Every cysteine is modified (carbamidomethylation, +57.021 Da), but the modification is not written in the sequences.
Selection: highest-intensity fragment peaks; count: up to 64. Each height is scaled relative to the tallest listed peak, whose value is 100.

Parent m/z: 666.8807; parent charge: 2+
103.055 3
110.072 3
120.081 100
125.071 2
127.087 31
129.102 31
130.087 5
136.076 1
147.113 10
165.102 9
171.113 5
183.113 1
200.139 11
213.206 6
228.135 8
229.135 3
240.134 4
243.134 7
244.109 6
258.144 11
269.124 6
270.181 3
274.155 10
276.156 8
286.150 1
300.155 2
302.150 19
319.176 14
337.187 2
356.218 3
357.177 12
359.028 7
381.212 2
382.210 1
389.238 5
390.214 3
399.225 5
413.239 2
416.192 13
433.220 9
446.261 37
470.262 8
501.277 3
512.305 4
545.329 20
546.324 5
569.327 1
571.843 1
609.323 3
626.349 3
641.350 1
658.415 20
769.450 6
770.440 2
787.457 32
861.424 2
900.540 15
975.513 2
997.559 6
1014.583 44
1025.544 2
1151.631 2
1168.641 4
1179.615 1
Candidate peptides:
1. FK(+43.01)NIELVGLEK	90%
Modified residues: carbamylation on K2
Elemental formula: C61H101N15O18
Precursor mass error: +1.5 ppm
Intensity explained: 78%
Protein match: Vitellogenin domain-containing protein (DPMN_192633, A0A9D4BFA6)
Protein positions: 863-873
Organism: Dreissena polymorpha
Observed mass: 1331.747 Da
Peak identities: 120.08: imm F, 129.10: y1-H2O, 130.09: y1-NH3, 147.11: y1, 171.11: internal-GL, 200.14: internal-NI-CO, 228.14: internal-NI, 243.13: internal-IE, 258.14: y2-H2O, 270.18: internal-LVG, 276.16: y2, 286.15: internal-K(+43.01)N, 300.16: internal-GLE, 302.15: b2-NH3, 319.18: b2, 356.22: internal-IEL, 357.18: internal-NIE, 389.24: y3, 399.23: internal-ELVG, 416.19: b3-NH3, 433.22: b3, 446.26: y4, 470.26: internal-NIEL, 545.33: y5, 658.42: y6, 769.45: y7-H2O, 787.46: y7, 900.54: y8, 997.56: y9-NH3, 1014.58: y9, 1168.64: b10-H2O

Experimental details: In terms of species, the sample is from Dreissena polymorpha. Digestion: trypsin. MS/MS acquired on Q Exactive HF.